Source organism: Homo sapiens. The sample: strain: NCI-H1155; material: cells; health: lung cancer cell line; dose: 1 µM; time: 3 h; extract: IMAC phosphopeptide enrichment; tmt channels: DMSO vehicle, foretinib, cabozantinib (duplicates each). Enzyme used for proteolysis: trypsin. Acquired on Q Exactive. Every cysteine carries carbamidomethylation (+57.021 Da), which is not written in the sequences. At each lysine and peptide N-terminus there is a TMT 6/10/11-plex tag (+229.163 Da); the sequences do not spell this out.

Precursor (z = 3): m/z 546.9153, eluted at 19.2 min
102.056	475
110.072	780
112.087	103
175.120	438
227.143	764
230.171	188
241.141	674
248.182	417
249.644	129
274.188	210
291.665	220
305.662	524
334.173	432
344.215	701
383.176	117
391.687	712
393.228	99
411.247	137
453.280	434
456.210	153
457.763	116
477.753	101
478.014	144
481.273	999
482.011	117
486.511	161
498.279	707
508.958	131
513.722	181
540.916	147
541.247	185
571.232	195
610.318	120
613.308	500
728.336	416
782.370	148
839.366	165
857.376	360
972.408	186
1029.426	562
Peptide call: NHEGDEDDSHVR
Match confidence: very high, 99%
Mods: only the fixed ones | Error: +0.5 ppm | Intensity explained: 83% | Backbone bonds with an ion: 11 of 11 | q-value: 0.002 | Protein match: E3 ubiquitin-protein ligase CHIP (STUB1, Q9UNE7) | Location: 183-194 | Organism: Homo sapiens | Observed mass: 1637.724 Da | Order not shown by the fragments: none
Ion assignments: 102.056 [imm. E], 110.072 [imm. H], 112.087 [imm. R-NH3], 175.120 [y1], 230.171 [intact tag], 241.141 [b2^2+], 249.644 [y4^2+], 274.188 [y2], 305.662 [b3^2+], 334.173 [b4^2+], 344.215 [b1], 383.176 [b5-NH3^2+], 391.687 [b5^2+], 411.247 [y3], 453.280 [a2], 456.210 [b6^2+], 481.273 [b2], 498.279 [y4], 513.722 [b7^2+], 540.916 [p-H2O^3+], 541.247 [p-NH3^3+], 571.232 [b8^2+], 610.318 [b3], 613.308 [y5], 728.336 [y6], 782.370 [b5], 839.366 [y7-H2O], 857.376 [y7], 972.408 [y8], 1029.426 [y9]